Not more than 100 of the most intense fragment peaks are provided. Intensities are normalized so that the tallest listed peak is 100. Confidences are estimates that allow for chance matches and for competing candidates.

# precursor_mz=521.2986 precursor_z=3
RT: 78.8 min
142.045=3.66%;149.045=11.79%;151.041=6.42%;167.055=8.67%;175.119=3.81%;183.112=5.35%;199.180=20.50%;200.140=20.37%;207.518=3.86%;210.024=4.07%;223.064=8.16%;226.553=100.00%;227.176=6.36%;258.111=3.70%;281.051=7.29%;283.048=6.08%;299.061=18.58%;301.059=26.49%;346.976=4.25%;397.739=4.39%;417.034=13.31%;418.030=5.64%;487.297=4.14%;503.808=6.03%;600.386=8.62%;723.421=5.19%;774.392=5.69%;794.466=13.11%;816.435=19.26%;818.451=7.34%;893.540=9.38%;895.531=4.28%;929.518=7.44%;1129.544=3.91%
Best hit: NLQEAIVAAHNLLR
Estimated confidence: 90%
PTMs: none; Molecular formula: C68H116N22O20; Precursor mass error: +0.2 ppm; Cleavages seen: 5 of 13; Precursor neutral mass: 1560.874 Da; Order taken from the database: N1-A5, A9-L13
Peak labels:
  175.119 y1
  200.140 a2
  397.739 y7++
  503.808 y9++
  723.421 y6
  794.466 y7
  893.540 y8

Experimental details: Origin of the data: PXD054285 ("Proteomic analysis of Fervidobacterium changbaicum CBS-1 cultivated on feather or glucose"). Sample: Fervidobacterium changbaicum. Comparative shotgun proteomics of the thermophilic bacterium Fervidobacterium changbaicum CBS-1 grown anaerobically on chicken feather or glucose as sole carbon source. Cellular proteome and exoproteome were analysed to find enzymes involved in feather keratin degradation. Recorded for this sample: strain: CBS-1; genome: CP026721. Digestion of the proteins employed trypsin. MS used: Orbitrap Exploris 480.